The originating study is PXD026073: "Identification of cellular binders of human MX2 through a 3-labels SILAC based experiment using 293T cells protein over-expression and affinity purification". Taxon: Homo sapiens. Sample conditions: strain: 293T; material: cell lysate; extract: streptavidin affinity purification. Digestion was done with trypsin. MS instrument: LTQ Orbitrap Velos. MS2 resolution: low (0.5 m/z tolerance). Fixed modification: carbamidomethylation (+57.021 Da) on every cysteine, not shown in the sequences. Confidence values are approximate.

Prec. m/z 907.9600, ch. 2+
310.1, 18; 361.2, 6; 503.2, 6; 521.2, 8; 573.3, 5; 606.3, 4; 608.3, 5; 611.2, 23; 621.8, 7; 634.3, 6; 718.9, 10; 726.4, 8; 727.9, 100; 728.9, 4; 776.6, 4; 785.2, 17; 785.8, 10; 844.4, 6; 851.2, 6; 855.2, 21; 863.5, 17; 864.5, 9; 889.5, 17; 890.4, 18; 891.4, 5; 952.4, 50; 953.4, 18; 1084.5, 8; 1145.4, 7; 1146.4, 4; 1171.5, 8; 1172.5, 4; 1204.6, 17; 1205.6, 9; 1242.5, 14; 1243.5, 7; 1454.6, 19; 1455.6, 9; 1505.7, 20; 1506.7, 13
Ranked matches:
#1 IK(+4)DPDASK(+4)PEDWDER(+6) (99%)
Calculated mass: 1813.9029 Da
Mass error: +1.4 ppm
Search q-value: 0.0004
Protein: Calreticulin (CALR, P27797)
Position in protein: 208-222
Protein's organism: Homo sapiens
Fragment matches: y2 = 310.1 | b3 = 361.2 | b5 = 573.3 | y4 = 611.2 | y10++ = 621.8 | y12-H2O++ = 718.9 | y5 = 726.4 | y12++ = 727.9 | y13++ = 785.2 | y6 = 855.2 | b8 = 863.5 | b8 13C = 864.5 | y7 = 952.4 | y7 13C = 953.4 | y8 = 1084.5 | y9 = 1171.5 | y9 13C = 1172.5 | b11 = 1204.6 | b11 13C = 1205.6 | y10 = 1242.5 | y10 13C = 1243.5 | y12 = 1454.6 | y12 13C = 1455.6 | b13 = 1505.7 | b13 13C = 1506.7